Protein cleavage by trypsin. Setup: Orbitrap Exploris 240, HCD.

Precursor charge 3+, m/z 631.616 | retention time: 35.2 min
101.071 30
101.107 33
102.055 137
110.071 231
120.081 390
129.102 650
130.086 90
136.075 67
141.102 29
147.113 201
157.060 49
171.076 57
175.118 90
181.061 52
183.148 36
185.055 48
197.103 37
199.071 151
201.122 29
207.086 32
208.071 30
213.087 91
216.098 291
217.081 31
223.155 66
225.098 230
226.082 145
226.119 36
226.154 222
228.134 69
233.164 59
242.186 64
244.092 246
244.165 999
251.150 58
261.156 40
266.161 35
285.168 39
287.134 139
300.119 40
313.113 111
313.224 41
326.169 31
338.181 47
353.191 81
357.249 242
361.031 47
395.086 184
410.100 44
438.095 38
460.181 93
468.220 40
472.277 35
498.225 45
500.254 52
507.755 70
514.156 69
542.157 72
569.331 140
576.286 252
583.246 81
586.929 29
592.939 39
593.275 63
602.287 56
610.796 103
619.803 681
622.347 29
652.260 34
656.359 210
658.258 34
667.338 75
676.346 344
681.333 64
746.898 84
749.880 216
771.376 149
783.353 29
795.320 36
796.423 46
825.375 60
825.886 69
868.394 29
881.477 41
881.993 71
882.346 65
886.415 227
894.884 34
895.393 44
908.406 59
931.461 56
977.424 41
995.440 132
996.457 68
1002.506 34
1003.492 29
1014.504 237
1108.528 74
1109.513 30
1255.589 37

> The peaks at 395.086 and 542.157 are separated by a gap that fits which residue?
Taking the difference yields 147.071, in agreement with phenylalanine (F), residue mass 147.068.

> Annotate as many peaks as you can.
imm. K at 101.107, imm. E at 102.055, imm. H at 110.071, imm. F at 120.081, y1-18 at 129.102, y1-17 at 130.086, y1 at 147.113, int SH-28 at 197.103, int LS at 201.122, int SH-18 at 207.086, int PD at 213.087, a2 at 216.098, int SH at 225.098, b2-18 at 226.082, y2-18 at 226.154, b2 at 244.092, y2 at 244.165, int HK at 266.161, y5^2 at 285.168, int DSP at 300.119, int PDL at 326.169, int LSH at 338.181, int SHK at 353.191, y3 at 357.249, b3 at 395.086, int SHKD at 468.220, y4 at 472.277, y13^3 at 500.254, y9^2 at 507.755, a4 at 514.156, b4 at 542.157, y5 at 569.331, y10^2 at 576.286, y11-18^2 at 610.796, y11^2 at 619.803, y6 at 656.359, y12-18^2 at 667.338, y12^2 at 676.346, y13^2 at 749.880, y14^2 at 825.375, y8 at 886.415, y9 at 1014.504

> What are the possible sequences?
  NEC(+47.98)FLSHKDDSPDLPK (confidence 90%)